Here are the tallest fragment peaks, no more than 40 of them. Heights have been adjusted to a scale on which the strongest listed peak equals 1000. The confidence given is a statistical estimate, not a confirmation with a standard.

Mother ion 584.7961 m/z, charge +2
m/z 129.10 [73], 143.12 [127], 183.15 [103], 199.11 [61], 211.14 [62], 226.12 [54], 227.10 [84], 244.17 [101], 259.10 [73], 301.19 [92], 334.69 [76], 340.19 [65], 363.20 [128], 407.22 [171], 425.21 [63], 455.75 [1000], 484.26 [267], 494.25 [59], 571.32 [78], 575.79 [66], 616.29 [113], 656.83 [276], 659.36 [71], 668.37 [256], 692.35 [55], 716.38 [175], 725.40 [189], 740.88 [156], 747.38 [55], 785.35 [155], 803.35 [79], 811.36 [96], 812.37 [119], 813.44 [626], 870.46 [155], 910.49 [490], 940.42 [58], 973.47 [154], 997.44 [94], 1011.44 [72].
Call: GGGSPPGGWAVAR (good)
Modifications: none | Theoretical neutral mass: 1167.5785 Da | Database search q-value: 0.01 | Protein: Forkhead box protein K2 (FOXK2, Q01167) | Position in protein: 27-39 | Precursor neutral mass: 1167.578 Da | Specificity: one end was not made by the enzyme
Explained peaks:
259.10  b4
407.22  y8(2+)
455.75  y9(2+)
575.79  p-H2O(2+)
659.36  y6
716.38  y7
813.44  y8
910.49  y9

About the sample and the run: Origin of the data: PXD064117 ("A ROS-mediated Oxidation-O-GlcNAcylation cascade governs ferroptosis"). The sample was sourced from Homo sapiens. Sample conditions: material: immunoprecipitated FOXK2 protein; extract: FOXK2 immunoprecipitation, S-Trap digest. Proteolytic enzyme: trypsin. Fragmentation was carried out by HCD, with Orbitrap Fusion Lumos as the instrument.